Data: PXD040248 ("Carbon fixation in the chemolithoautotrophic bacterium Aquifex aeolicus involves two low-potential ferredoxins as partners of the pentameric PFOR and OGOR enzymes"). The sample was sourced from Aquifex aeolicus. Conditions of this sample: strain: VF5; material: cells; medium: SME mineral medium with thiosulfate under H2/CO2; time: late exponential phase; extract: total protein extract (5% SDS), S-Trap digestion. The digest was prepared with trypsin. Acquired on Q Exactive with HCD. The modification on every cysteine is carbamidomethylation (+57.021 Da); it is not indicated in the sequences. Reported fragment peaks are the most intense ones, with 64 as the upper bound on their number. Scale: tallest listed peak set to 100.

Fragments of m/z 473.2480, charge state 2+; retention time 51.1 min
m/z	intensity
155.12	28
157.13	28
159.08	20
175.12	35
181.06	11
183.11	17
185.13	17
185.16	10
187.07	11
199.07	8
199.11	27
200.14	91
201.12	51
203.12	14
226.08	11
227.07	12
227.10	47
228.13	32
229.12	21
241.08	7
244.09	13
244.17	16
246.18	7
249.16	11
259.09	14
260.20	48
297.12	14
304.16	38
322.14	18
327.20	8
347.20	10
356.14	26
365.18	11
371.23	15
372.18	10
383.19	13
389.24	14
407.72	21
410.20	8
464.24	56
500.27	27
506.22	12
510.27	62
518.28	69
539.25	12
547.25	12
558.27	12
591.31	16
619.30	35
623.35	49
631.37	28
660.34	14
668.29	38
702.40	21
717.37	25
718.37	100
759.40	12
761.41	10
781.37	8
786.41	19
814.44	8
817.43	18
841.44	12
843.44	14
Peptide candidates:
1. QDAIEEIK (99%)
Mods: none | Elemental formula: C40H68N10O16 | Share of listed intensity explained: 28% | Bond coverage: 6 of 7 | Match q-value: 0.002 | Protein match: Inorganic pyrophosphatase (ppa, O67501) | Residues: 159-166 | Protein's organism: Aquifex aeolicus | Observed mass: 944.481 Da | Peptide ends: one end was not made by the enzyme | Residues the ladder does not order: I7-K8
What each peak is:
ion	m/z
y4	518.28
parent-H2O 2+	464.24
y2	260.20
b6-H2O	668.29
y5	631.37
y4-H2O	500.27
y6	702.40
y7	817.43
y3-H2O	371.23
y3	389.24
b3-H2O	297.12
b2	244.09
b2-NH3	227.07
b5-H2O	539.25
b2-H2O	226.08
int. IEE	372.18
b4-H2O	410.20
b7-H2O	781.37